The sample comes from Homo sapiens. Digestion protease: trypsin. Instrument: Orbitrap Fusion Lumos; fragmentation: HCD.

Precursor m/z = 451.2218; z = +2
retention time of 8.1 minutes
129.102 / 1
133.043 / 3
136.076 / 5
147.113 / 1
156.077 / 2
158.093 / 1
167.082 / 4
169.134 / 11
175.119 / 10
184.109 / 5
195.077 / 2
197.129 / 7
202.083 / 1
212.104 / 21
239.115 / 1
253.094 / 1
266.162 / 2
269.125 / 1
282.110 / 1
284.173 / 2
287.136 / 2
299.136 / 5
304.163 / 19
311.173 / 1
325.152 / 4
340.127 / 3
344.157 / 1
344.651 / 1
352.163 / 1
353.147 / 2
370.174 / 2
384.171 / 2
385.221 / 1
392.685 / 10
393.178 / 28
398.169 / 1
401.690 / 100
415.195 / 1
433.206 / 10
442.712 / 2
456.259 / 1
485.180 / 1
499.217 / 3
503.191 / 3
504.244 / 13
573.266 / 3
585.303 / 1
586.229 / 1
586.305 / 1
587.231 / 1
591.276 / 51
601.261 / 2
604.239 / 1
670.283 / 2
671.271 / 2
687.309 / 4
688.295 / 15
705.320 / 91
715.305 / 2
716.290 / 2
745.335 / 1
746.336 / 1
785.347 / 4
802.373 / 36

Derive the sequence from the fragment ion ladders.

The precursor m/z of 451.2218 at charge 2+ translates to a neutral mass of 900.429 Da.

y series (read from the C-terminus; start 19.018, water plus a proton):
y1 175.119: +156.101 = R
y2 304.163: +129.044 = E
y3 433.206: +129.043 = E
y4 504.244: +71.038 = A
y5 591.276: +87.032 = S
y6 705.320: +114.044 = N
y7 802.373: +97.053 = P
Interval from the last y ion to the full peptide (MH+): 99.06 = V

Reading the b ions from the N-terminus, with a proton (1.007) as the start:
b2 197.129: +196.122 = a gap that fits P + V (order open)
b3 311.173: +114.044 = N

VPNSAEER, calculated mass 900.430 Da, is the peptide that was matched.

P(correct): 99%
Fragment annotation: 158.093 (y1-NH3), 169.134 (a2), 175.119 (y1), 184.109 (internal PN-CO), 197.129 (b2), 202.083 (internal NS), 212.104 (internal PN), 287.136 (y2-NH3), 299.136 (internal PNS), 304.163 (y2), 311.173 (b3), 344.157 (y6-H2O^2), 344.651 (y6-NH3^2), 370.174 (internal PNSA), 392.685 (y7-H2O^2), 393.178 (y7-NH3^2), 401.690 (y7^2), 415.195 (y3-H2O), 433.206 (y3), 442.712 (p-NH3^2), 499.217 (internal PNSAE), 504.244 (y4), 573.266 (y5-H2O), 591.276 (y5), 687.309 (y6-H2O), 688.295 (y6-NH3), 705.320 (y6), 785.347 (y7-NH3), 802.373 (y7)